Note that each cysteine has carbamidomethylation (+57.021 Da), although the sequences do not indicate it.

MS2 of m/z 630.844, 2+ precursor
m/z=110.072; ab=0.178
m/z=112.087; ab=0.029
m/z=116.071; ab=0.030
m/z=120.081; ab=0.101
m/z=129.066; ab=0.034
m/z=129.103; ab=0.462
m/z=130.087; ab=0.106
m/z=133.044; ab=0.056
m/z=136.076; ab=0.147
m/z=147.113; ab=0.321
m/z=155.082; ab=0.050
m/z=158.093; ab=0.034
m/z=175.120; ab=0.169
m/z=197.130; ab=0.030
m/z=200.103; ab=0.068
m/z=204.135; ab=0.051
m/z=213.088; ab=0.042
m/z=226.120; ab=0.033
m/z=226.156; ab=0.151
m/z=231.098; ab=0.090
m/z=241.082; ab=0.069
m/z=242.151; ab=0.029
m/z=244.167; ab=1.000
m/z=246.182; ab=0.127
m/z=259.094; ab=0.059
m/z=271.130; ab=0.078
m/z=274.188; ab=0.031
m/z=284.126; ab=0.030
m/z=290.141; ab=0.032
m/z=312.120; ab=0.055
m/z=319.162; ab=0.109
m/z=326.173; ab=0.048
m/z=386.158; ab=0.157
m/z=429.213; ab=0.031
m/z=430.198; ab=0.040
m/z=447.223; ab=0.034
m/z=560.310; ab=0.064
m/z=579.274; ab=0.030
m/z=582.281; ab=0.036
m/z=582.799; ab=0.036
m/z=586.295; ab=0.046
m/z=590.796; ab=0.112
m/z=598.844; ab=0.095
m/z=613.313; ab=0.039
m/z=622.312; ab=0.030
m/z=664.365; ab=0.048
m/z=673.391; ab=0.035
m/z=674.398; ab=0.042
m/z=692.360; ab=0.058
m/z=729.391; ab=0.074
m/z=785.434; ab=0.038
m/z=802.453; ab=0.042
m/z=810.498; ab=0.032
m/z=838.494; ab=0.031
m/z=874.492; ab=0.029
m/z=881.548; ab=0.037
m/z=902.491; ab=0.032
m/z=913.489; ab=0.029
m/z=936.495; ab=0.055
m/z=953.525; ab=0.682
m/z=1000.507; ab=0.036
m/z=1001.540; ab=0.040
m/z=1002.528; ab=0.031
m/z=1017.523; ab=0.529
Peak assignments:
mz,ion
112.09,Imm-R-NH3
120.08,Imm-F
129.10,y1-H2O
130.09,y1-NH3
147.11,y1
226.16,y2-H2O
244.17,y2
326.17,PLD internal
579.27,b4
598.84,parent-CH4SO²⁺
664.37,a5
692.36,b5
838.49,b7-CH4SO
902.49,b7
953.53,b8-CH4SO
1017.52,b8
Plausible peptides:
1. RFQM(+15.99)IPLDPK | 0.99
Modified residues: oxidation on M4
Formula: C57H93N15O15S
Share of listed intensity explained: 57%
Order not fixed by the main ion series: R1-M4, P6-L7

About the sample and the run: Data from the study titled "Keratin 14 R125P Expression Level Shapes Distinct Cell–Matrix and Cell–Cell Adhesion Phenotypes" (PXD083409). Sample species: Homo sapiens. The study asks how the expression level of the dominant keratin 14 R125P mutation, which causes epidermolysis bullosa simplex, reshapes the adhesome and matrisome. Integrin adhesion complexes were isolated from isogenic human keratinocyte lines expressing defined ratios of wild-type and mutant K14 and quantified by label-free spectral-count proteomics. Sample details: material: integrin adhesion complexes from keratinocytes; time: 72 h culture; extract: DTBP-crosslinked integrin adhesion complex isolation, in-gel trypsin digestion. The peptides come from proteins digested with trypsin. Instrument = Q Exactive HF.